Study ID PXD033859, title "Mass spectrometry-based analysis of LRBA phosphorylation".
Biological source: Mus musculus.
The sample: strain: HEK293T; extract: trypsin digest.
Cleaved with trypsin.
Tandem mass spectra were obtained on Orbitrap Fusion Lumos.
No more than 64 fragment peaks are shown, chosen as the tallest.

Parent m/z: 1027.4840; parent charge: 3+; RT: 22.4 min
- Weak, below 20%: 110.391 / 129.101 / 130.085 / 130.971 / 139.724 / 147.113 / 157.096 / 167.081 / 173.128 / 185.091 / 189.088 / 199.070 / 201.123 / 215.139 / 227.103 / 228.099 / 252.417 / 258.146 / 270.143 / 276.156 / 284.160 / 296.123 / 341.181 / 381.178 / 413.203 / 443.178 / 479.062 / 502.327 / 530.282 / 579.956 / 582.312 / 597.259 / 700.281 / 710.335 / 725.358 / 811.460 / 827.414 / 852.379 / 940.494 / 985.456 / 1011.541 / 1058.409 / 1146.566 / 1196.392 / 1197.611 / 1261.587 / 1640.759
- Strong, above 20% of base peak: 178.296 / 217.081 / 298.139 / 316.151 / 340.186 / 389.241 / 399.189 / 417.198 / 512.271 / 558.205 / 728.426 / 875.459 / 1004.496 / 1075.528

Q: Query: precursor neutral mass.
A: Multiplying (m/z − 1.00728) by 3 gives a neutral mass of 3079.430 Da.

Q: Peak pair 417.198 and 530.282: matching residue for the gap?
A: Observed 113.084, residue mass 113.084, matched to leucine or isoleucine (L/I).

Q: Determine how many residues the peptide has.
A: The peptide is 29 residues long.

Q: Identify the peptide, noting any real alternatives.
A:
1) DTVTISEVSASISSPSEEDAAEM(+15.99)PELLEK (very high, 99%)

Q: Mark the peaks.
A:
129.101: y_1-H2O
130.085: y_1-NH3
147.113: y_1
157.096: int. SP-CO
167.081: int. SP-H2O
173.128: int. TV-CO
185.091: int. SP
189.088: a_2
199.070: b_2-H2O
201.123: int. TV
215.139: int. TI
217.081: b_2
227.103: int. PE
258.146: y_2-H2O
276.156: y_2
298.139: b_3-H2O
316.151: b_3
340.186: int. PEL
389.241: y_3
399.189: b_4-H2O
417.198: b_4
443.178: int. PSEE
502.327: y_4
512.271: b_5-H2O
530.282: b_5
558.205: int. PSEED
582.312: int. PELLE
728.426: y_6
811.460: y_7-CH4SO
827.414: b_8-H2O
852.379: y_15++
875.459: y_7
940.494: y_8-CH4SO
1004.496: y_8
1011.541: y_9-CH4SO
1075.528: y_9
1146.566: y_10
1261.587: y_11

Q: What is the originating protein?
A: Lipopolysaccharide-responsive and beige-like anchor protein (Lrba, Q9ESE1), residues 1068 to 1096.

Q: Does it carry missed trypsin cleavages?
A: Count: 0.